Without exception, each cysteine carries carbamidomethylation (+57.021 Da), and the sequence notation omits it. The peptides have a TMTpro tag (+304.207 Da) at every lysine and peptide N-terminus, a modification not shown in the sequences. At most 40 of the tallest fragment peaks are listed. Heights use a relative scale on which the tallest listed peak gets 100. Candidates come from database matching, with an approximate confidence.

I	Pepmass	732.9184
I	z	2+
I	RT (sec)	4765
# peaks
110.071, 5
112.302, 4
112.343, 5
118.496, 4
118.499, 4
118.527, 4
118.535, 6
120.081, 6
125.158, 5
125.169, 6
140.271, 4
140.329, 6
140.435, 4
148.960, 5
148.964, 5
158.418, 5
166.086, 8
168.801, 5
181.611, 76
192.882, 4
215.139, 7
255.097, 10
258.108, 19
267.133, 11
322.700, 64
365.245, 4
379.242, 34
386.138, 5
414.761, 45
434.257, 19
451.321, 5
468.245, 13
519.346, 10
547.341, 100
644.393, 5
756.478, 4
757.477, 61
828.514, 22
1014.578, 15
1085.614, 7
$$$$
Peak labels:
547.341 b2
757.477 b4
828.514 b5
258.108 int(AAD)
434.257 b1
1014.578 b7
468.245 int(PLAAD)
267.133 y2
519.346 a2
166.086 y1
1085.614 b8
215.139 int(LT)
120.081 imm. F
644.393 b3
Putative peptide: ELPLAADALTF - confident
Modifications: only the fixed ones | Precursor mass error: +1.8 ppm | Share of listed intensity explained: 48% | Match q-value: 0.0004 | Observed mass: 1463.822 Da | Order not shown by the fragments: A6-D7

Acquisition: Species sampled: Homo sapiens. The sample: material: Merkel cell carcinoma cells. Digestion enzyme: trypsin. Fragmentation: HCD; instrument: Orbitrap Eclipse.